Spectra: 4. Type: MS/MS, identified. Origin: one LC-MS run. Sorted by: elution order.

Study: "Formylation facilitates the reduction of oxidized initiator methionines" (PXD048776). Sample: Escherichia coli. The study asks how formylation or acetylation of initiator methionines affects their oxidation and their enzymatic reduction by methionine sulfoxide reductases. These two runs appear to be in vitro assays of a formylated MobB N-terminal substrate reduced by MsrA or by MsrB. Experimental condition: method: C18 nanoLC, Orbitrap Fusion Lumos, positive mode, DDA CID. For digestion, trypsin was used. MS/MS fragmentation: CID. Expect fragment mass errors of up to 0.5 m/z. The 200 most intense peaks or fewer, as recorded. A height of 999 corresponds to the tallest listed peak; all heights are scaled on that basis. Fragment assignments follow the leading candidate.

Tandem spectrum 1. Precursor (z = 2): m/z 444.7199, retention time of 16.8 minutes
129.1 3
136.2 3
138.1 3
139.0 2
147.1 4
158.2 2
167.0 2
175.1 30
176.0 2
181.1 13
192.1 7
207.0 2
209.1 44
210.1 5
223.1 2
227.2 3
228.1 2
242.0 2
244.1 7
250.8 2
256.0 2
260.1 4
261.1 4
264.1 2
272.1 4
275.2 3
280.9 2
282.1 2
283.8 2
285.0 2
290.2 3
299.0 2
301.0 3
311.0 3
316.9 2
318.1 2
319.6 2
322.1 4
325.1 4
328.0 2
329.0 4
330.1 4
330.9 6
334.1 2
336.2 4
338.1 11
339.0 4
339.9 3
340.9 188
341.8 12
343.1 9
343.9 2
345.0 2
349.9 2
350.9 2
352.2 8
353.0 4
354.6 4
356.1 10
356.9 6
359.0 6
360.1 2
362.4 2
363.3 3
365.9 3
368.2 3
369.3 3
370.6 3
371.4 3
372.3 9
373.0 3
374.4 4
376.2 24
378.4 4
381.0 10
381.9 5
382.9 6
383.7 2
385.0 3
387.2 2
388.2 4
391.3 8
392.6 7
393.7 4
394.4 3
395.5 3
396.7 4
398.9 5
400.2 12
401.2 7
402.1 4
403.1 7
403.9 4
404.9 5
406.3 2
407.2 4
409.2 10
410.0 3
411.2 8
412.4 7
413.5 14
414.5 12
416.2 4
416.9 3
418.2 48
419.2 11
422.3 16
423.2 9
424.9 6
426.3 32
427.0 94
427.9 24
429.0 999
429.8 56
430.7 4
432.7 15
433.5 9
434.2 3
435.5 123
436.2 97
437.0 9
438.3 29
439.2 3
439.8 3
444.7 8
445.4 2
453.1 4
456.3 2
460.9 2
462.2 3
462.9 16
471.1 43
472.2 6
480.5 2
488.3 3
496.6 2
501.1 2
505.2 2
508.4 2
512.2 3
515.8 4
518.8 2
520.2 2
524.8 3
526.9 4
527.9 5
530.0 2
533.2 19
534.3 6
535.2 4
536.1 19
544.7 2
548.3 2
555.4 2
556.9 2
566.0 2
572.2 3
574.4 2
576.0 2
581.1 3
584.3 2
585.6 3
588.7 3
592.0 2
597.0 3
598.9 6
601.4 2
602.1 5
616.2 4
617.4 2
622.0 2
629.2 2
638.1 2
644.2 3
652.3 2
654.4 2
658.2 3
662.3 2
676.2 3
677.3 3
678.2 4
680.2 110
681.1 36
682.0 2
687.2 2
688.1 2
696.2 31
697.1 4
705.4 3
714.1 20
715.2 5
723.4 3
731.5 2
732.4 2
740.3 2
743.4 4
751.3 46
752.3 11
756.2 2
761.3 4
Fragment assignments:
175.1: y1
418.2: y3
680.2: y5
340.9: y5++
751.3: y6
376.2: y6++
209.1: b2
471.1: b4
696.2: b6-H2O
435.5: p-H2O++
419.2: y3 isotope
472.2: b4 isotope
681.1: y5 isotope
697.1: b6-H2O isotope
752.3: y6 isotope
Best match: HAFDKDR [99%]
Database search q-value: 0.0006; Termini: one end was not made by the enzyme; Order not shown by the fragments: F3-D4, K5-D6

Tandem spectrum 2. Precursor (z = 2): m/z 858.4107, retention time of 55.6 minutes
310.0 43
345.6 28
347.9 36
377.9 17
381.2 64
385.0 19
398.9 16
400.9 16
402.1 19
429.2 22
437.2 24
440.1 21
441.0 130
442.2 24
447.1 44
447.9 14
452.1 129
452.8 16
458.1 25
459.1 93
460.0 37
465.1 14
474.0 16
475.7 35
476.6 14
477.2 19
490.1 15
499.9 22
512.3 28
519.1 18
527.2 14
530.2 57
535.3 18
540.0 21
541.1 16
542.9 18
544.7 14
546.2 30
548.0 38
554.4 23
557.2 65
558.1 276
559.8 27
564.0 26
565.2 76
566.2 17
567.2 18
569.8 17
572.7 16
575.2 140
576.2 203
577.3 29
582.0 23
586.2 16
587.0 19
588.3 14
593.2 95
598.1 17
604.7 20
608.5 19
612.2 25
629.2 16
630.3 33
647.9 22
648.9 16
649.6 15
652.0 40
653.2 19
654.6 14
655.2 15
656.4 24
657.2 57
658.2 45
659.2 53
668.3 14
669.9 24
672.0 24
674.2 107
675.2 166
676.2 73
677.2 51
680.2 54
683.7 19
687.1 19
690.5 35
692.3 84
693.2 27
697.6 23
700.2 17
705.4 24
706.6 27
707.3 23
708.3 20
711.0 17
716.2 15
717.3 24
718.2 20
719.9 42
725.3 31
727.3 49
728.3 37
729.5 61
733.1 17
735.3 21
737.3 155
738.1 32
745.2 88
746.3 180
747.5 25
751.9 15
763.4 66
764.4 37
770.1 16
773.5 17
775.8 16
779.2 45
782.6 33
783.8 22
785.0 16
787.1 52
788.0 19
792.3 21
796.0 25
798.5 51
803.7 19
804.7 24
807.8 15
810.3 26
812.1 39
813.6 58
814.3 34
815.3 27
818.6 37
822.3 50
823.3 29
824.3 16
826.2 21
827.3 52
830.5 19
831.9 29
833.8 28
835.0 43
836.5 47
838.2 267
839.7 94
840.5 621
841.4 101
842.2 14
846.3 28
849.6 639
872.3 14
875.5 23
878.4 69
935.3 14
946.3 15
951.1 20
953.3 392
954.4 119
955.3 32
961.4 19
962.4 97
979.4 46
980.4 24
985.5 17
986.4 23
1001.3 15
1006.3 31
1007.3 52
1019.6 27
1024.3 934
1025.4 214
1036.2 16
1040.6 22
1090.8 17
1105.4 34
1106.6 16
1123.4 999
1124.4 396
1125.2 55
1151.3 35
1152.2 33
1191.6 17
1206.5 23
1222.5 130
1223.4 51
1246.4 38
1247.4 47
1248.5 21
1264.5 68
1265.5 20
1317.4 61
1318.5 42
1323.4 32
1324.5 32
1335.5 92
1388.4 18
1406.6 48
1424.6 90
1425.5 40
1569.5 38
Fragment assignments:
310.0: y2
381.2: y3
452.1: y4
680.2: y6
737.3: y7
838.2: y8
953.3: y9
1024.3: y10
1123.4: y11
1222.5: y12
1424.6: y14
593.2: b5
692.3: b6
763.4: b7
979.4: b9
1264.5: b12
1335.5: b13
1007.3: y10-NH3
575.2: b5-H2O
576.2: b5-NH3
674.2: b6-H2O
675.2: b6-NH3
745.2: b7-H2O
746.3: b7-NH3
962.4: b9-NH3
1246.4: b12-H2O
1247.4: b12-NH3
735.3: a7
849.6: p-H2O++
577.3: b5-NH3 isotope
676.2: b6-NH3 isotope
693.2: b6 isotope
738.1: y7 isotope
764.4: b7 isotope
954.4: y9 isotope
980.4: b9 isotope
1025.4: y10 isotope
1124.4: y11 isotope
1223.4: y12 isotope
1248.5: b12-NH3 isotope
1265.5: b12 isotope
1425.5: y14 isotope
Best match: QYTTVVADTGDIAAM(diox)K [90%]
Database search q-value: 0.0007; Order not shown by the fragments: Q1-Y2, D11-I12, M15-K16

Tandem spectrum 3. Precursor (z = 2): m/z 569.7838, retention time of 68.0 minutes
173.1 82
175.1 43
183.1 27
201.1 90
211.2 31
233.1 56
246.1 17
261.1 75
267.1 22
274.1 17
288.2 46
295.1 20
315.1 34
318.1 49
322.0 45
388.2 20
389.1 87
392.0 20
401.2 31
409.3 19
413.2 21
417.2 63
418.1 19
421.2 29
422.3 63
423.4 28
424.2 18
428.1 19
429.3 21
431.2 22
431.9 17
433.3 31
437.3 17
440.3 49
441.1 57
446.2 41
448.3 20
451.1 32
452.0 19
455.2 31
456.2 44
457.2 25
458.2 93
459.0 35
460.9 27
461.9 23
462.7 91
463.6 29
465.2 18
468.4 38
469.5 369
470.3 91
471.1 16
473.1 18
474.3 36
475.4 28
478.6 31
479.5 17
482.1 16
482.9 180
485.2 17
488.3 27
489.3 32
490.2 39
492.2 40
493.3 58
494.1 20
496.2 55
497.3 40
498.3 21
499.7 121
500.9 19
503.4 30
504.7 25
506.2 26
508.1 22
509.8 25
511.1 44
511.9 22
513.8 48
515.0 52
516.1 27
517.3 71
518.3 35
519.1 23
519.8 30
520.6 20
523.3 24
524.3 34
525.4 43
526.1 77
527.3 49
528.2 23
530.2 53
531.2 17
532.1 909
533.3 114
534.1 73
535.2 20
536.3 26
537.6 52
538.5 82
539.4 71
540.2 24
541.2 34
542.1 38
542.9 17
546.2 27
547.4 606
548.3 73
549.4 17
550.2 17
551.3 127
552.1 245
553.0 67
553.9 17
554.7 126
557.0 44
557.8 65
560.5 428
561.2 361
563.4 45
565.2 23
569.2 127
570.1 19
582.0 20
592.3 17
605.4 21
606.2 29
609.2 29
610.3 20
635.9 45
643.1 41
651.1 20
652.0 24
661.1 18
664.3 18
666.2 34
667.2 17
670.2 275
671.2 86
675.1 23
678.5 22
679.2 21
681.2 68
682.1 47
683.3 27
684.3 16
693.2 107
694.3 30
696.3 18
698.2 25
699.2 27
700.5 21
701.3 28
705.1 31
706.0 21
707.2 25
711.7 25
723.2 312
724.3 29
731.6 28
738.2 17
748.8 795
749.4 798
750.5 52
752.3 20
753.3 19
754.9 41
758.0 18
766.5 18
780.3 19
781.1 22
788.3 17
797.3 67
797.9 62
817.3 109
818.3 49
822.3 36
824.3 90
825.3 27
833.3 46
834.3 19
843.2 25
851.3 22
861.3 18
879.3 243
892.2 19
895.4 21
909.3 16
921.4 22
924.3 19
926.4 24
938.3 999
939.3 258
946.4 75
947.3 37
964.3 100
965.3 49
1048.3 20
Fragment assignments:
175.1: y1
288.2: y2
401.2: y3
530.2: y4
693.2: y5
824.3: y6
938.3: y7
469.5: y7++
201.1: b2
315.1: b3
446.2: b4
609.2: b5
851.3: b7
964.3: b8
833.3: b7-H2O
946.4: b8-H2O
173.1: a2
560.5: p-H2O++
531.2: y4 isotope
694.3: y5 isotope
825.3: y6 isotope
939.3: y7 isotope
965.3: b8 isotope
Best match: TVNMM(diox)ELIR [85%]; or TVNM(diox)MELIR [5%]
The doubt is over which residue is modified.
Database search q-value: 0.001; Order not shown by the fragments: T1-V2

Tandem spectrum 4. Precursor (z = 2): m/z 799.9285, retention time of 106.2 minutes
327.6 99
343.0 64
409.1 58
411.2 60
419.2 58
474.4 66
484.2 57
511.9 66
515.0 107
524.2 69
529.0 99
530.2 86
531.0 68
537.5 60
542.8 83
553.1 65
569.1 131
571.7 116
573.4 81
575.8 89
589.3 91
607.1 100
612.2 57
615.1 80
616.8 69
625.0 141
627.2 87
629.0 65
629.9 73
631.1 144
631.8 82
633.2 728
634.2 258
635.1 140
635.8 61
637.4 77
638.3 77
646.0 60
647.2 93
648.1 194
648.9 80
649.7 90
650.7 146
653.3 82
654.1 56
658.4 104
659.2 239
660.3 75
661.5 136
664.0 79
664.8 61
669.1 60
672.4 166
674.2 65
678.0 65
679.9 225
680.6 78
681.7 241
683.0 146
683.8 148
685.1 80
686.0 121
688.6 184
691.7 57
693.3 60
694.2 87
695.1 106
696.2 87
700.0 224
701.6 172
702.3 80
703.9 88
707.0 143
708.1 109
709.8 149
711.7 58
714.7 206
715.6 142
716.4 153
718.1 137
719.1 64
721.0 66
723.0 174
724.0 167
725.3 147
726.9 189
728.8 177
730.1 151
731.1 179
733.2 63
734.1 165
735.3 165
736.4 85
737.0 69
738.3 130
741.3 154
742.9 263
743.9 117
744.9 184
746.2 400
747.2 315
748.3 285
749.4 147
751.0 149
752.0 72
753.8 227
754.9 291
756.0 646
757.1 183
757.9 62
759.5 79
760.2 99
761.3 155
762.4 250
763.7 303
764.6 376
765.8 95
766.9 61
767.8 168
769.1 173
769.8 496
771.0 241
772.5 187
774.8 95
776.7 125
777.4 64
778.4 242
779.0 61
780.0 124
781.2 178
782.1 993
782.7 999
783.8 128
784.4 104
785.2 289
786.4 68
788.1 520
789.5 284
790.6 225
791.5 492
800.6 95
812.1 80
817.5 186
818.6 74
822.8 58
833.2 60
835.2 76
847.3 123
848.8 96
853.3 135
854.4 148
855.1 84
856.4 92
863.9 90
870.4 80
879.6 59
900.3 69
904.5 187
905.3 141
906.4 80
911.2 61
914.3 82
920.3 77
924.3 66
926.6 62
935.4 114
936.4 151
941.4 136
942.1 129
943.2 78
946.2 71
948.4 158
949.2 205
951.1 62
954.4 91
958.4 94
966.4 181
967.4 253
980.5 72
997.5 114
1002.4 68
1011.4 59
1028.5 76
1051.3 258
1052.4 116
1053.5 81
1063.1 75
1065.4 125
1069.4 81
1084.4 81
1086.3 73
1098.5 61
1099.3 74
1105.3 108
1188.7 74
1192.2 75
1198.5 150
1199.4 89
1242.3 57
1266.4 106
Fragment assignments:
633.2: y5
746.2: y6
1051.3: y9
1198.5: y10
695.1: b6
782.1: b7
966.4: b9
615.1: y5-H2O
835.2: b8-H2O
634.2: y5 isotope
1052.4: y9 isotope
1199.4: y10 isotope
Best match: VTEAFFSALPLM(diox)LK [85%]
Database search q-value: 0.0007; Order not shown by the fragments: V1-A4, P10-K14